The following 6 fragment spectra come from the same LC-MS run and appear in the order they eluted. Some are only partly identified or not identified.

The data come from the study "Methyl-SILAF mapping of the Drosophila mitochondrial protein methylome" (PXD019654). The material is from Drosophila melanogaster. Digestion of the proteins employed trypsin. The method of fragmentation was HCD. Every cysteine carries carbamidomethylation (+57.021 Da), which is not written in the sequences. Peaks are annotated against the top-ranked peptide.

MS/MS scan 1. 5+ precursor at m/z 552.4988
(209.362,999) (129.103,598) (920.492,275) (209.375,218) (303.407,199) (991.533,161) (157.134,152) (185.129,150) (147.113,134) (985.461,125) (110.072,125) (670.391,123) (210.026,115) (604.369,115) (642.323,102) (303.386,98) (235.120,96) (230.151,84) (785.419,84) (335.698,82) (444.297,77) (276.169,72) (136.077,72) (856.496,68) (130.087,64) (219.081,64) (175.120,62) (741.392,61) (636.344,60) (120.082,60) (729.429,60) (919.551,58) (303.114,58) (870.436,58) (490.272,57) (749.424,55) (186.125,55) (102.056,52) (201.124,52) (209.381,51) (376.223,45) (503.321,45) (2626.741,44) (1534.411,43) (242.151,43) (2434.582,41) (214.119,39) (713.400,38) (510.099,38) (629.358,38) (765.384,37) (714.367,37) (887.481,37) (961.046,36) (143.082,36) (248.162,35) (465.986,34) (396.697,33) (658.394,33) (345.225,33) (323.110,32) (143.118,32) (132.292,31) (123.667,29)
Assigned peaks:
147.113	y1
248.162	y2
503.321	y5
604.369	y6
919.551	y9
230.151	b2
129.103	y1-H2O
130.087	y1-NH3
110.072	H immonium
Peptide call: TKPHCNVGTIGHVDHGKTTLTAAITK at M+1 (90%)
Elemental formula: C118H197N37O37S
Monoisotopic mass: 2756.4392 Da
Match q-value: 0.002
Stretches of unproven order: T1-K2, P3-K17, T18-L20, A22-I24

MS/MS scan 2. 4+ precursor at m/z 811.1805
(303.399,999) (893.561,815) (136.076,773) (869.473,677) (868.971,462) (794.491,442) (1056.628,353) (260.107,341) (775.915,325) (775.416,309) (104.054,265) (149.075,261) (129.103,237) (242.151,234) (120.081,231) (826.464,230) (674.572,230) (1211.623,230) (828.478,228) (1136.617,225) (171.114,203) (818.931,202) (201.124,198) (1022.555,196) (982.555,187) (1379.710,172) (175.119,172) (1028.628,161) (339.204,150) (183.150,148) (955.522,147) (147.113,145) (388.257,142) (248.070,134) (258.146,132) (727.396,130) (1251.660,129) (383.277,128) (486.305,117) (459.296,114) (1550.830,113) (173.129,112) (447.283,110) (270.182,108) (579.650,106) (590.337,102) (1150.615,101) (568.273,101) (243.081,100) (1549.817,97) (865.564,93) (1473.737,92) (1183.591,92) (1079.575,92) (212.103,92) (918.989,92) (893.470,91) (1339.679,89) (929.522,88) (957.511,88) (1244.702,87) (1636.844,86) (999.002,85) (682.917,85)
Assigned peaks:
147.113	y1
388.257	y3
459.296	y4
590.337	y5
727.396	y6
826.464	y7
982.555	y9
1211.623	y11
1339.679	y12
1549.817	y14
775.416	y14^2
1636.844	y15
818.931	y15^2
918.989	y17^2
999.002	y18^2
383.277	b3
794.491	b8
893.561	b9
447.283	b9^2
1056.628	b10
1244.702	b12
129.103	y1-H2O
258.146	y2-NH3
1079.575	y10-H2O
865.564	a9
1028.628	a10
173.129	int. SL-CO
201.124	int. SL
212.103	int. PGG
242.151	int. IQ
248.070	int. CS
339.204	int. PIQ
568.273	int. PIQND
104.054	M immonium
136.076	Y immonium
775.915	y14^2 iso1
1550.830	y14 iso1
Peptide call: LLRPGGSLVYSTCSLSPIQNDGVVHMALQK at M+1 (99%)
Elemental formula: C141H234N40O43S2
Monoisotopic mass: 3239.6795 Da
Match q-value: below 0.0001
Protein match: NOL1/NOP2/Sun domain family member 4 (l(2)10685, Q9VPX3)
Stretches of unproven order: L1-R3, P4-L8, S11-T12, S14-L15, P17-I18, N20-D21, G22-V23, L28-Q29

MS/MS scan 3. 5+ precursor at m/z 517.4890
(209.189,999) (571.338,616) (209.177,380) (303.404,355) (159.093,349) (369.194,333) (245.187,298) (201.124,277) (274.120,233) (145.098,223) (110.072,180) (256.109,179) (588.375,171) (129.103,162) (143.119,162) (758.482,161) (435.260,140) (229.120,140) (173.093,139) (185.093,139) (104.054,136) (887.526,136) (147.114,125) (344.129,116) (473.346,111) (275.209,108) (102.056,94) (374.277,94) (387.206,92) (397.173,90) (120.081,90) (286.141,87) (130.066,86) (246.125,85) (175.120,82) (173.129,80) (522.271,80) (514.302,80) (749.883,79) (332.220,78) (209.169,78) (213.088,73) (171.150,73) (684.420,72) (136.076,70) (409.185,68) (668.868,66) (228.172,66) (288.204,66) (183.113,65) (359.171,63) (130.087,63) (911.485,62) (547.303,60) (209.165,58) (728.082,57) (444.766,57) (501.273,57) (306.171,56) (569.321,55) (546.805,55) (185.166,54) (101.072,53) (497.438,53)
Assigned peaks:
147.114	y1
275.209	y2
374.277	y3
473.346	y4
588.375	y5
758.482	y7
887.526	y8
173.093	b2
359.171	b3
129.103	y1-H2O
130.087	y1-NH3
435.260	y8-H2O^2
145.098	a2
286.141	int. GEV
102.056	E immonium
110.072	H immonium
120.081	F immonium
159.093	W immonium
Peptide call: TAWLDNKHVVFGEVVEGLDVVKK at M+1 (85%)
Elemental formula: C119H188N30O34
Monoisotopic mass: 2581.3904 Da
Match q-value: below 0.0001
Stretches of unproven order: T1-A2, L4-V15, G17-L18

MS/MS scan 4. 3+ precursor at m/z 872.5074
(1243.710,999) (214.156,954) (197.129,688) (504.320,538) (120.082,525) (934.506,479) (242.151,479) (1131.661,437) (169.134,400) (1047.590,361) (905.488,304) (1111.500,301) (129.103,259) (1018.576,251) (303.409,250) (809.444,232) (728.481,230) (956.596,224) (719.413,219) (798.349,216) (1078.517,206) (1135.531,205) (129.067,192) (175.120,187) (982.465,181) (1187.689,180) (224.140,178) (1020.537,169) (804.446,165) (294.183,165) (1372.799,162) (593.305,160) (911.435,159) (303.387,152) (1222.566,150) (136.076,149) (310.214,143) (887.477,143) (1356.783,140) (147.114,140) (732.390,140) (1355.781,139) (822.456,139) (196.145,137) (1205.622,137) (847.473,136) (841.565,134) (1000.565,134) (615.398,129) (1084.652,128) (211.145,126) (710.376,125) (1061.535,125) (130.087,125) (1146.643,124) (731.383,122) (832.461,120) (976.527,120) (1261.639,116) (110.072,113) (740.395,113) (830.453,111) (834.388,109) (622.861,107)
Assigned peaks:
147.114	y1
294.183	y2
504.320	y4
719.413	y6
847.473	y7
934.506	y8
1047.590	y9
1243.710	y11
1187.689	y23^2
242.151	b2
1146.643	b12
1372.799	b14
129.103	y1-H2O
130.087	y1-NH3
830.453	y7-NH3
224.140	b2-H2O
1355.781	b14-NH3
214.156	a2
169.134	int. PV-CO
197.129	int. PV
211.145	int. IP
310.214	int. IPV
110.072	H immonium
120.082	F immonium
1356.783	b14-NH3 iso1
Peptide call: QIPVIGGHSGVTILPVLSQSQPLFK (90%)
Elemental formula: C121H199N31O33
Monoisotopic mass: 2614.4847 Da
Error: +6.0 ppm
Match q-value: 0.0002
Protein match: Malate dehydrogenase, mitochondrial (Mdh2, Q9VEB1)
Stretches of unproven order: Q1-I2, P3-T12, P15-V16, S20-Q21, P22-L23

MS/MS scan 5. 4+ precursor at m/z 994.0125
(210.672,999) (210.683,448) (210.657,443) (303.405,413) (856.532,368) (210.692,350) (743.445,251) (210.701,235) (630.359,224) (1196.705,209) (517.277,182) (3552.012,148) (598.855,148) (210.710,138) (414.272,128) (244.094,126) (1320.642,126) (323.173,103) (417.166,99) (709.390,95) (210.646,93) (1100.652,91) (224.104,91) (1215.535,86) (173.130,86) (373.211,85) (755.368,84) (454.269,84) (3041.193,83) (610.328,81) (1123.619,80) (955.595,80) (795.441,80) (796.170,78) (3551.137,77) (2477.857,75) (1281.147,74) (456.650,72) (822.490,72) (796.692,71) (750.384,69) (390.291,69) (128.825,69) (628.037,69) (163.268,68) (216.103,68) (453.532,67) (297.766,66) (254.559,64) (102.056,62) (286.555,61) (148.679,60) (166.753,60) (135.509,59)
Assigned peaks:
517.277	y4
630.359	y5
743.445	y6
856.532	y7
955.595	y8
1196.705	y11
598.855	y11^2
1100.652	b10
610.328	b6-H2O
709.390	b7-H2O
323.173	int. PAPG
454.269	int. PGSVI
102.056	E immonium
Peptide call: TLLGQDVIFLSDCVGSEVEAACKDPAPGSVILLENVR at M+1 (60%)

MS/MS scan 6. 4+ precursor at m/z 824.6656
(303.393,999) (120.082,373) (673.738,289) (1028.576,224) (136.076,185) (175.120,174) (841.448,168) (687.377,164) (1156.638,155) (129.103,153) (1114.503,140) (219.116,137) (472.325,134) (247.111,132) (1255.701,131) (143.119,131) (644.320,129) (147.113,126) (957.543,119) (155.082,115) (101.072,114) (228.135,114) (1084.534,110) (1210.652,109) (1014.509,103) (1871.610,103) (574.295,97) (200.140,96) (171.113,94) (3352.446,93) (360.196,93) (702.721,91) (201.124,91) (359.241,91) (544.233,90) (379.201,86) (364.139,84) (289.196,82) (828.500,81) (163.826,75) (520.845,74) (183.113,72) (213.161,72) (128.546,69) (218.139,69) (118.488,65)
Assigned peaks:
147.113	y1
379.201	y3
644.320	y5
247.111	b2
360.196	b3
574.295	b5
687.377	b6
841.448	b8
1255.701	b12
129.103	y1-H2O
183.113	b2-CH4SO
219.116	a2
101.072	Q immonium
Peptide call: M(ox)VLVDLPGIISTMTVDMASDTKDSIHQMTK at M+2 (90%)
Elemental formula: C139H237N35O48S4
Monoisotopic mass: 3292.6063 Da
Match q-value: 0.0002
Stretches of unproven order: M1-V2, V4-D5, P7-G8, I9-T12, M13-I25, H26-Q27, M28-T29